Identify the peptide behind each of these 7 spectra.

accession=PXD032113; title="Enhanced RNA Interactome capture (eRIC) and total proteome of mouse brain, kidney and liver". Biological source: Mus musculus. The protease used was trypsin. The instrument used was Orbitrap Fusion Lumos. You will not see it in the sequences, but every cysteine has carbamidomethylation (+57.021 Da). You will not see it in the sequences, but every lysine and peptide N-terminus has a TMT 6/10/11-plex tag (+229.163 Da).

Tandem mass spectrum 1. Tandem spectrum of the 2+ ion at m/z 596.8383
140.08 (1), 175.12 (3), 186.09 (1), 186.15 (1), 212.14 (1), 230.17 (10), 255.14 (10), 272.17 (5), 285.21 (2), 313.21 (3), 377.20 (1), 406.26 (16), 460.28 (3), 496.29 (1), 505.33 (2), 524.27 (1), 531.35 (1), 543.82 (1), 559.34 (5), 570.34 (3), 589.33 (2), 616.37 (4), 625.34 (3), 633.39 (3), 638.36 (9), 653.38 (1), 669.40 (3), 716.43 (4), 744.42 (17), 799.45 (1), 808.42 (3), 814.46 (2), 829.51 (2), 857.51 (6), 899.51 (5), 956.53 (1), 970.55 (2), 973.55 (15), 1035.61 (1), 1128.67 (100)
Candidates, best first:
  M(ox)FVGQIPR (fairly confident, 90%)
Mass error: -1.4 ppm
Precursor neutral mass: 1191.662 Da
Stretches of unproven order: G4-Q5
Ion assignments: y1+ 175.12 | cleaved tag 230.17 | y2-NH3+ 255.14 | y2+ 272.17 | b1+ 377.20 | b2-CH4SO+ 460.28 | b2+ 524.27 | b3-CH4SO+ 559.34 | y5+ 570.34 | b4-CH4SO+ 616.37 | y6+ 669.40 | b5-CH4SO+ 744.42 | y7-NH3+ 799.45 | b5+ 808.42 | b6-CH4SO+ 857.51

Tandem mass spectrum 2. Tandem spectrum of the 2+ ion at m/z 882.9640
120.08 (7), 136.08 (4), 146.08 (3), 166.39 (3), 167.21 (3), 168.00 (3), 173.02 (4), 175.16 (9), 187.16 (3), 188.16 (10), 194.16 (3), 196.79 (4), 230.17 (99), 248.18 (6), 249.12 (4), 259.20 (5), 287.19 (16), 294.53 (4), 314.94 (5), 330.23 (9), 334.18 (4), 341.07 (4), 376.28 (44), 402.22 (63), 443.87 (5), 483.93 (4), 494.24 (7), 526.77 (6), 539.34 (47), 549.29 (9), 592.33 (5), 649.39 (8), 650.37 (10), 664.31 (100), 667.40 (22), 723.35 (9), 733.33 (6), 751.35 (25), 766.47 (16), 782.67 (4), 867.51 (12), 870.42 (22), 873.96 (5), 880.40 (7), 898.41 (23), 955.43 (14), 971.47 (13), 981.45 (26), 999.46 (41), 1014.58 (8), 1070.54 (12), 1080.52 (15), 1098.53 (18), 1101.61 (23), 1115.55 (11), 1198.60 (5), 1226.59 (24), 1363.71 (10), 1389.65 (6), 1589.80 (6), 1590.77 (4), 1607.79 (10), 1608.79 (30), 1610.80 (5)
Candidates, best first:
  GDFDSFTVQYK (confident, 99%)
Mass error: -0.1 ppm
Precursor neutral mass: 1763.913 Da
Stretches of unproven order: none
Ion assignments: imm(F) 120.08 | imm(Y) 136.08 | cleaved tag 230.17 | int(FT) 249.12 | a1+ 259.20 | b1+ 287.19 | y1+ 376.28 | b2+ 402.22 | y2+ 539.34 | b3+ 549.29 | y3-H2O+ 649.39 | y3-NH3+ 650.37 | b4+ 664.31 | y3+ 667.40 | a5+ 723.35 | b5-H2O+ 733.33 | b5+ 751.35 | y4+ 766.47 | y5+ 867.51 | a6+ 870.42 | prec-H2O++ 873.96 | b6-H2O+ 880.40 | b6+ 898.41 | a7+ 971.47 | b7-H2O+ 981.45 | b7+ 999.46 | y6+ 1014.58 | a8+ 1070.54 | b8-H2O+ 1080.52 | b8+ 1098.53 | y7+ 1101.61 | a9+ 1198.60 | b9+ 1226.59 | y9+ 1363.71 | b10+ 1389.65

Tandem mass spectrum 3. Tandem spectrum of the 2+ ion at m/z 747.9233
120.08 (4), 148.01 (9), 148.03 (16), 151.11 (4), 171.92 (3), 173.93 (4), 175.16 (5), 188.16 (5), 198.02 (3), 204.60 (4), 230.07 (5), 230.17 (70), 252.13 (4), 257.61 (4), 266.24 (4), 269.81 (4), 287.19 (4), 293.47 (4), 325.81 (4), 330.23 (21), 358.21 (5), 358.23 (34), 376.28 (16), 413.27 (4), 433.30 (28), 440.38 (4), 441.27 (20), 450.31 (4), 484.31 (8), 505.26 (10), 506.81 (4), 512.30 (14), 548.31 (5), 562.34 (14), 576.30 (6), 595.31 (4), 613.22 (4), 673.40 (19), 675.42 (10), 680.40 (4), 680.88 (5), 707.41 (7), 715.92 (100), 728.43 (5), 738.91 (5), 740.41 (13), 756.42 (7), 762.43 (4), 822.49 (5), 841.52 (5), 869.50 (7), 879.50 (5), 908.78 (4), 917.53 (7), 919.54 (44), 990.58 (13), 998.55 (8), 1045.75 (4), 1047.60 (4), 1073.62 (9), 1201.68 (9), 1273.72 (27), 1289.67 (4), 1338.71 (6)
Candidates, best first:
  QM(ox)APFLEGK (confident, 99%)
Mass error: +0.2 ppm
Precursor neutral mass: 1493.832 Da
Stretches of unproven order: none
Ion assignments: imm(F) 120.08 | cleaved tag 230.17 | a1+ 330.23 | int(PFL) 358.21 | b1+ 358.23 | y1+ 376.28 | y2+ 433.30 | b2-CH4SO+ 441.27 | b2+ 505.26 | b3-CH4SO+ 512.30 | a3+ 548.31 | y3+ 562.34 | b3+ 576.30 | y4+ 675.42 | prec-CH4SO++ 715.92 | prec-H2O++ 738.91 | b5-CH4SO+ 756.42 | y5+ 822.49 | b6-CH4SO+ 869.50 | y6+ 919.54 | y7+ 990.58 | b7-CH4SO+ 998.55 | y8-CH4SO+ 1073.62

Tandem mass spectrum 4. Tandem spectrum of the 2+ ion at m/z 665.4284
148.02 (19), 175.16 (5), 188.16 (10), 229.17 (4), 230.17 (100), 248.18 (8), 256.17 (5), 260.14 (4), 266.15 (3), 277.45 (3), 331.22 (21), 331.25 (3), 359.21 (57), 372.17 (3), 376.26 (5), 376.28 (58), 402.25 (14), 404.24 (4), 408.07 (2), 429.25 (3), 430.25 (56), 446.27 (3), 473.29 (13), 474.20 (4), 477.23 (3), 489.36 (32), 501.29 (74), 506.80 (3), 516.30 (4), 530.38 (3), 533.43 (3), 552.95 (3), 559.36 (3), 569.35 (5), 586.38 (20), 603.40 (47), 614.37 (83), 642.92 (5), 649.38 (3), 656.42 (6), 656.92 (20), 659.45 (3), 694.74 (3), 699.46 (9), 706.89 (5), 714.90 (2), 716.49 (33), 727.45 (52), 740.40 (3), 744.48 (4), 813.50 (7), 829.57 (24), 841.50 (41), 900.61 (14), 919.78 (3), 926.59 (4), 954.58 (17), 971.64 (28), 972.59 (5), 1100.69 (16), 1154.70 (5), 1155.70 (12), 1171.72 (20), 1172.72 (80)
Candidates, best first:
  EAALLNLK (confident, 99%)
Mass error: -0.8 ppm
Precursor neutral mass: 1328.842 Da
Stretches of unproven order: none
Ion assignments: cleaved tag 230.17 | int(AAL) 256.17 | a1+ 331.22 | b1+ 359.21 | y1+ 376.28 | a2+ 402.25 | b2+ 430.25 | a3+ 473.29 | y2+ 489.36 | b3+ 501.29 | y3-NH3+ 586.38 | y3+ 603.40 | b4+ 614.37 | prec-H2O++ 656.42 | prec-NH3++ 656.92 | y4-NH3+ 699.46 | y4+ 716.49 | b5+ 727.45 | a6+ 813.50 | y5+ 829.57 | b6+ 841.50 | y6+ 900.61 | a7+ 926.59 | b7+ 954.58 | y7+ 971.64

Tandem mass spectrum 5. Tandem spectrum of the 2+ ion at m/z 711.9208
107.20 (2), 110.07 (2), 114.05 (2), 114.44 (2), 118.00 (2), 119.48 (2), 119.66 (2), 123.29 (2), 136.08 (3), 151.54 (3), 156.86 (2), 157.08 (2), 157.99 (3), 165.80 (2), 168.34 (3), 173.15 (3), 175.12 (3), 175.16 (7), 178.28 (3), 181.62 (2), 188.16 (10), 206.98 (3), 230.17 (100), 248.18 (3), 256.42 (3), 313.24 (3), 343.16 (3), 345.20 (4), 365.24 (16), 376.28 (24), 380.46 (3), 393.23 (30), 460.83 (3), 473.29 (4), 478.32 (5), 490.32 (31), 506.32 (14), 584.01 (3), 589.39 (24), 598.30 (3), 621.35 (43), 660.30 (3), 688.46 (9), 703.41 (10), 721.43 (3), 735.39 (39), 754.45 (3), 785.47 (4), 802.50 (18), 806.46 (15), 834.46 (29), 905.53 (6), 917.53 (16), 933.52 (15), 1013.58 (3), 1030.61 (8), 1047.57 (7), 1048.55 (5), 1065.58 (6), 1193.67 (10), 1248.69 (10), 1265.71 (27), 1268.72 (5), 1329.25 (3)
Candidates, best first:
  YLDNVVNK (confident, 99%)
Mass error: -1.0 ppm
Precursor neutral mass: 1421.827 Da
Stretches of unproven order: none
Ion assignments: imm(Y) 136.08 | cleaved tag 230.17 | int(LDN) 343.16 | a1+ 365.24 | y1+ 376.28 | b1+ 393.23 | y2-NH3+ 473.29 | a2+ 478.32 | y2+ 490.32 | b2+ 506.32 | y3+ 589.39 | b3+ 621.35 | y4+ 688.46 | prec-NH3++ 703.41 | b4+ 735.39 | y5-NH3+ 785.47 | y5+ 802.50 | a5+ 806.46 | b5+ 834.46 | a6+ 905.53 | y6+ 917.53 | b6+ 933.52 | y7-NH3+ 1013.58 | y7+ 1030.61 | b7+ 1047.57

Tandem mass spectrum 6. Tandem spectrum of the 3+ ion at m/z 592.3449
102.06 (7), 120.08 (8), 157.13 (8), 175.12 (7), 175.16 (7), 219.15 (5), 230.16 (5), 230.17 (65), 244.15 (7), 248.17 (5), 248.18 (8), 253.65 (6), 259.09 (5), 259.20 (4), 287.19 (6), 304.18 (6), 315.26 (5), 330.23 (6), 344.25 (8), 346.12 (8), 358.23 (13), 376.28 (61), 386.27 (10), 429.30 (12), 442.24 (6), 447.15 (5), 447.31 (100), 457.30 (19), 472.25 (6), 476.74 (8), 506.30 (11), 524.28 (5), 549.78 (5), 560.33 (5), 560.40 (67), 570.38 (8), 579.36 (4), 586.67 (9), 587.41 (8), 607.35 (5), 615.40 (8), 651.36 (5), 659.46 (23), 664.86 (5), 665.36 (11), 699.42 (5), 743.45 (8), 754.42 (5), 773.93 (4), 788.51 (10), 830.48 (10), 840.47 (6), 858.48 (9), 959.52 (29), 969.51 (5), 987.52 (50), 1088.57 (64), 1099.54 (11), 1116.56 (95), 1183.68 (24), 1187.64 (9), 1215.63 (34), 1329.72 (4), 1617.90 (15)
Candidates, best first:
  RHTFSEEVLAK (confident, 99%)
Mass error: -0.8 ppm
Precursor neutral mass: 1774.013 Da
Stretches of unproven order: H2-S5
Ion assignments: imm(E) 102.06 | imm(F) 120.08 | cleaved tag 230.17 | b2-NH3++ 253.65 | int(EE) 259.09 | b3-NH3++ 304.18 | y4++ 330.23 | int(SEE) 346.12 | y1+ 376.28 | b1+ 386.27 | y2-H2O+ 429.30 | y2+ 447.31 | b2-NH3+ 506.30 | b7-H2O++ 549.78 | y3+ 560.40 | prec-NH3+++ 586.67 | b3-NH3+ 607.35 | y4+ 659.46 | b9++ 664.86 | b4-NH3+ 754.42 | y5+ 788.51 | a5+ 830.48 | b5-H2O+ 840.47 | b5+ 858.48 | a6+ 959.52 | b6-H2O+ 969.51 | b6+ 987.52 | a7+ 1088.57 | b7-NH3+ 1099.54 | b7+ 1116.56 | a8+ 1187.64 | b8+ 1215.63

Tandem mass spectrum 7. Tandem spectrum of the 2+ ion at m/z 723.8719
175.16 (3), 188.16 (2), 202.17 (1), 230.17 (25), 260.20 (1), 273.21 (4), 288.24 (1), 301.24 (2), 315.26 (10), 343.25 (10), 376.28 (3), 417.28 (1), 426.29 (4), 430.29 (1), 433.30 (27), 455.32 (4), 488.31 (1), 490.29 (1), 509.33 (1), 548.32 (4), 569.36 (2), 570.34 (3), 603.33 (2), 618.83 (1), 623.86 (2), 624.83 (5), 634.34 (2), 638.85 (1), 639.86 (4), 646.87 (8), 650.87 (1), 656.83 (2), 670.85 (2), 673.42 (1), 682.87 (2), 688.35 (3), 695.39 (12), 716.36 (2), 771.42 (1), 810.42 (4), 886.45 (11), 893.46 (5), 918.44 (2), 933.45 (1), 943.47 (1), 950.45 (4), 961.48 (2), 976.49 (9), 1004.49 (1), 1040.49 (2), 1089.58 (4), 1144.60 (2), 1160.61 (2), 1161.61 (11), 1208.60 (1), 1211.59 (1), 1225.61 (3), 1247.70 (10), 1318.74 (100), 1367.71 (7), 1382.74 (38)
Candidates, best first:
  LM(ox)M(ox)DFDGK (confident, 99%)
Mass error: -0.5 ppm
Precursor neutral mass: 1445.729 Da
Stretches of unproven order: none
Ion assignments: cleaved tag 230.17 | a1+ 315.26 | b1+ 343.25 | y1+ 376.28 | b2-CH4SO+ 426.29 | y2+ 433.30 | b2+ 490.29 | y3+ 548.32 | b4-CH4SO+ 688.35 | y4+ 695.39 | y5+ 810.42 | y6-CH4SO+ 893.46 | b6-CH4SO+ 950.45 | y7-CH4SO+ 1040.49